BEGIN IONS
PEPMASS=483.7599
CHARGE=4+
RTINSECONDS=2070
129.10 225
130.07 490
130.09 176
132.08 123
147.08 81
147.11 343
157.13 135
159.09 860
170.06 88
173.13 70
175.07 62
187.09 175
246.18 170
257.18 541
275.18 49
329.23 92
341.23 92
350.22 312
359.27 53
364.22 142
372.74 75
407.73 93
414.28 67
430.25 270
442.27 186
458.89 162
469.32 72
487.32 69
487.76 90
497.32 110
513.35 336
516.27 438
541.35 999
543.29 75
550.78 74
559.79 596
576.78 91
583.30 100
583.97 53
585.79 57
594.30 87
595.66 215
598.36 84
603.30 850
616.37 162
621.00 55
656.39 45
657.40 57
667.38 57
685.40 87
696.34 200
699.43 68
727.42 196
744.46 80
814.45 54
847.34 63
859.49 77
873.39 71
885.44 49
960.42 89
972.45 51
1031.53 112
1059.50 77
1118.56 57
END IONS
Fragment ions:
b5	541.35
imm. W	159.09
y11^2	603.30
y10^2	559.79
y9^2	516.27
y1	147.11
a5	513.35
y7^2	430.25
y1-H2O	129.10
y12^2	696.34
b6	727.42
b4	442.27
y1-NH3	130.09
y2	246.18
y5	616.37
b6^2	364.22
a2	157.13
y9	1031.53
y15^3	583.30
b7^2	407.73
b3	341.23
y8^2	487.76
y11-H2O^2	594.30
int. SS-CO	147.08
y6	744.46
y7	859.49
y6^2	372.74
y10-H2O^2	550.78
y4	487.32
a6	699.43
a4	414.28
int. SS	175.07
b11-H2O^2	585.79
y10	1118.56
y16^3	621.00
b7	814.45
y3	359.27
Rank 1: ALRTVWSSGDDKEQLVK
Certainty: almost certain
Also possible: none close
Modifications: none; Molecular formula: C84H138N24O28; Precursor error: -0.4 ppm; Share of listed intensity explained: 69%; Cleavages seen: 16 of 16; From protein: Kunitz-type protease inhibitor 2 (SPINT2, O43291); Protein positions: 231-247; Species: Homo sapiens; Stretches of unproven order: none

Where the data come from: Biological source: Homo sapiens. The digest was prepared with trypsin. For these spectra the fragmentation method was HCD.